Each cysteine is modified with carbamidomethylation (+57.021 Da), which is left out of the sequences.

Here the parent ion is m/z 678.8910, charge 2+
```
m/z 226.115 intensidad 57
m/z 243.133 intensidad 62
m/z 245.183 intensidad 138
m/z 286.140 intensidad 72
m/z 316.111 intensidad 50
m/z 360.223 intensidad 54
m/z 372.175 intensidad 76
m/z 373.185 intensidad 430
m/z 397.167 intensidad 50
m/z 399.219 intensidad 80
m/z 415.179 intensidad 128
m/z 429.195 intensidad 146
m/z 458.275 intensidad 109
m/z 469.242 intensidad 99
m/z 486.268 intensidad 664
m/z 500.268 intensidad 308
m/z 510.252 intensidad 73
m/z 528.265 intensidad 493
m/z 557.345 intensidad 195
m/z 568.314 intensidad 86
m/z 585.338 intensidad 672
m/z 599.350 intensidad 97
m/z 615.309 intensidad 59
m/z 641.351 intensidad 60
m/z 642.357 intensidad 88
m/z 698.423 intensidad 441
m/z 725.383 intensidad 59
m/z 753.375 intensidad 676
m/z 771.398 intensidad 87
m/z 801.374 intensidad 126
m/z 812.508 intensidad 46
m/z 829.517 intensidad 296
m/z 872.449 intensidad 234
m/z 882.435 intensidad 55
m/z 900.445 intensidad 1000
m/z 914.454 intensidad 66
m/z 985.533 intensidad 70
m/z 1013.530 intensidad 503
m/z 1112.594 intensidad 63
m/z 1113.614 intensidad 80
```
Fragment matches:
| m/z | ion |
|---|---|
| 245.183 | y2 |
| 829.517 | y7 |
| 243.133 | b2 |
| 372.175 | b3 |
| 429.195 | b4 |
| 528.265 | b5 |
| 753.375 | b7 |
| 900.445 | b8 |
| 1013.530 | b9 |
| 1112.594 | b10 |
| 510.252 | b5-18 |
| 882.435 | b8-18 |
| 500.268 | a5 |
| 725.383 | a7 |
| 872.449 | a8 |
| 985.533 | a9 |
| 286.140 | internal EGV |
| 316.111 | internal EEG |
| 373.185 | internal PQF |
| 415.179 | internal EEGV |
| 486.268 | internal PQFL |
| 585.338 | internal PQFLV |
| 698.423 | internal PQFLVL |
Top candidate: IEEGVPQFLVLI [firm]
Chemical formula: C65H105N13O18; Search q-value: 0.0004; From protein: Collagen alpha-3(VI) chain (Col6a3, E9PWQ3); Neutral mass: 1355.767 Da; Termini: one end was not made by the enzyme; Stretches of unproven order: I1-E2, P6-Q7

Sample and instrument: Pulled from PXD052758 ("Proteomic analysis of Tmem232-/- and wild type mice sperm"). The sample was obtained from Mus musculus. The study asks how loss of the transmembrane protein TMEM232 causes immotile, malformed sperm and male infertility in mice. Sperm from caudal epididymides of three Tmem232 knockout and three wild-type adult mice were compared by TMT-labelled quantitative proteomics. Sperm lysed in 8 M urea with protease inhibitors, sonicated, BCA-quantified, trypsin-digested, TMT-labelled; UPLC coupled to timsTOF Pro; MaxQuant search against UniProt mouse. Conditions of this sample: material: sperm from caudal epididymis; time: 8 weeks old; multiplexed genotypes: Tmem232 knockout and wild type. Digest: trypsin. What were the spectra measured on? timsTOF Pro. The software merged each recognised isotope cluster into one peak at charge 1.